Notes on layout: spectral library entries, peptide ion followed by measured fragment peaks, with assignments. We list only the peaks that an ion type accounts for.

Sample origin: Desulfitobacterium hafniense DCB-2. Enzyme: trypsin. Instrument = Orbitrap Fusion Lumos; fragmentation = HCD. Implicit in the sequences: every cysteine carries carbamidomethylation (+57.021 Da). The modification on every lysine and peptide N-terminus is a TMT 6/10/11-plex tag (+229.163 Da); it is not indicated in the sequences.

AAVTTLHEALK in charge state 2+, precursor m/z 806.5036
110.072|25 = imm H
230.172|100 = whole tag
267.111|8 = int(HE)
273.215|30 = a1
301.210|46 = b1
338.148|8 = int(HEA)
344.253|20 = a2
372.248|80 = b2
376.279|64 = y1
443.322|22 = a3
451.235|6 = int(LHEA)
471.317|60 = b3
489.364|39 = y2
526.805|12 = b8^2
544.368|10 = a4
554.355|7 = b4-H2O
560.402|61 = y3
562.324|9 = b9^2
572.366|47 = b4
645.419|9 = a5
655.403|38 = b5-H2O
671.437|6 = y4-H2O
673.414|70 = b5
689.445|51 = y4
758.504|11 = a6
768.489|20 = b6-H2O
786.499|60 = b6
797.496|11 = precursor-H2O^2
826.505|74 = y5
895.564|19 = a7
923.558|30 = b7
939.589|27 = y6
1040.637|19 = y7
1052.601|47 = b8
1123.640|24 = b9
1141.686|44 = y8
1208.736|7 = a10
1236.725|12 = b10
1240.755|14 = y9
1311.791|20 = y10
Certainty: confident, 99%

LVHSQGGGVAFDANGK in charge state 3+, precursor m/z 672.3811
110.072|39 = imm H
120.082|17 = imm F
191.120|6 = int(AF-CO)
216.100|4 = int(SQ)
219.115|4 = int(AF)
230.172|49 = whole tag
235.110|4 = int(FD-CO)
263.105|6 = int(FD)
290.197|20 = b3^2
315.262|7 = a1
324.708|9 = b4-H2O^2
333.713|9 = b4^2
334.143|6 = int(AFD)
343.258|26 = b1
376.279|19 = y1
388.738|18 = b5-H2O^2
397.743|16 = b5^2
426.254|20 = b6^2
433.301|41 = y2
442.327|51 = b2
445.761|5 = b7-H2O^2
454.765|34 = b7^2
474.271|11 = b8-H2O^2
474.764|17 = b8-NH3^2
483.276|100 = b8^2
530.319|7 = y3-NH3
532.811|13 = b9^2
547.345|39 = y3
551.392|13 = a3
559.323|5 = b10-H2O^2
568.330|10 = b10^2
579.387|42 = b3
601.356|5 = y4-NH3
618.383|46 = y4
648.408|8 = b4-H2O
666.420|16 = b4
716.385|7 = y5-NH3
733.411|37 = y5
794.478|10 = b5
880.480|27 = y6
934.496|5 = y7-NH3
951.518|25 = y7
965.545|15 = b8
1036.621|4 = a9
1037.620|5 = a9 isotope
1064.615|8 = b9
1135.650|6 = b10
Certainty: confident, 99%

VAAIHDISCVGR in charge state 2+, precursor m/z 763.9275
110.072|21 = imm H
158.094|5 = y1-NH3
175.121|16 = y1
215.116|4 = y2-NH3
230.172|80 = whole tag
232.143|6 = y2
248.072|5 = int(SC)
253.096|21 = int(HD)
301.247|34 = a1
314.186|5 = y3-NH3
329.242|37 = b1
331.212|7 = y3
366.181|13 = int(IHD)
372.285|6 = a2
393.228|4 = int(AAIH)
400.280|43 = b2
418.750|58 = b6^2
437.219|5 = int(AIHD)
443.323|12 = a3
471.318|70 = b3
472.229|6 = y8^2
475.292|12 = b7^2
491.245|6 = y4
509.803|13 = b8-H2O^2
518.809|12 = b8^2
556.408|8 = a4
578.277|14 = y5
584.403|48 = b4
589.819|6 = b9-H2O^2
673.352|6 = y6-H2O
691.362|100 = y6
693.469|4 = a5
721.463|9 = b5
754.921|6 = precursor-H2O^2
789.362|5 = y7-NH3
806.390|26 = y7
836.491|40 = b6
926.423|7 = y8-NH3
943.450|46 = y8
949.577|7 = b7
1056.535|23 = y9
1127.573|31 = y10
1181.586|5 = y11-NH3
1198.610|66 = y11
Certainty: confident, 99%